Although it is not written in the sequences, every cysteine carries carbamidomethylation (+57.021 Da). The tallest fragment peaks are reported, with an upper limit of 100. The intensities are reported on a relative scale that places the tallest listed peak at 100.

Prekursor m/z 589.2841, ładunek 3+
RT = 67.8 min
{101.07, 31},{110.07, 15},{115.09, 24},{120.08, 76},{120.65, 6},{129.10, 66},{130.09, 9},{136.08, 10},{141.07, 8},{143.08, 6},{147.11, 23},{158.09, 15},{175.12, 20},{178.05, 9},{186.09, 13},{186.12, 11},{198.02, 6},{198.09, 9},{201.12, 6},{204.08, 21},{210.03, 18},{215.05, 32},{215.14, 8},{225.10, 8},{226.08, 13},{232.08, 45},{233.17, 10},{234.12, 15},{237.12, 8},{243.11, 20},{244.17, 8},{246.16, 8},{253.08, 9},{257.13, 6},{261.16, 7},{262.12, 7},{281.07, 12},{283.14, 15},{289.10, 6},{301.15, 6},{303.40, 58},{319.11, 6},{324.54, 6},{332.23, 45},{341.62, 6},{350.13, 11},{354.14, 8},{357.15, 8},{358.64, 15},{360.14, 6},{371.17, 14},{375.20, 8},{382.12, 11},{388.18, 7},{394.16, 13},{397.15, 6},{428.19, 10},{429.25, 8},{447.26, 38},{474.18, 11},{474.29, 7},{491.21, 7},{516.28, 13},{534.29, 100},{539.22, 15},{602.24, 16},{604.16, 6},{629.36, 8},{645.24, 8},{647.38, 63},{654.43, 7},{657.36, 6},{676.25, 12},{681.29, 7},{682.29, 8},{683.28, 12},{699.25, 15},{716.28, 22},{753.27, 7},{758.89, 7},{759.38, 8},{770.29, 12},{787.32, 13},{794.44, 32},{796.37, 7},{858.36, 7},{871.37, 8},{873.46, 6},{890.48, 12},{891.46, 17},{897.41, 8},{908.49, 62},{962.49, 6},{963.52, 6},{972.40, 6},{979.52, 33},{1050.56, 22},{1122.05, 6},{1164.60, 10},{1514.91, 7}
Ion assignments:
101.07: imm. Q
115.09: int AA-CO
120.08: imm. F
129.10: y1-H2O
130.09: y1-NH3
143.08: int AA
147.11: y1
158.09: int NA-CO
186.09: int NA
186.12: int GK
201.12: int LS
204.08: a2
232.08: b2
233.17: int FL-CO
234.12: int NF-CO
243.11: int QN
257.13: int NAA
261.16: int FL
262.12: int NF
289.10: int CQ
301.15: int N(deam)GK
332.23: y3
357.15: int NQN
360.14: b3
371.17: int QNQ
375.20: int NFL
388.18: int SN(deam)GK
428.19: int NQNA
429.25: y4-H2O
447.26: y4
474.18: b4
516.28: y5-H2O
534.29: y5
602.24: b5
629.36: y6-H2O
647.38: y6
699.25: b6-NH3
716.28: b6
758.89: y14-H2O++
759.38: y14-NH3++
770.29: b7-NH3
787.32: b7
794.44: y7
858.36: b8
890.48: y8-H2O
891.46: y8-NH3
908.49: y8
972.40: b9
979.52: y9
1050.56: y10
1164.60: y11
Suggested sequence: ACQNQNAANFLSN(deam)GKK
P(correct): 80%
Precursor neutral mass: 1764.830 Da

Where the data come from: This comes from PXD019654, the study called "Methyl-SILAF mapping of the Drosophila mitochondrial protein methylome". Species of origin: Drosophila melanogaster. Protease used: trypsin. Acquired with HCD fragmentation.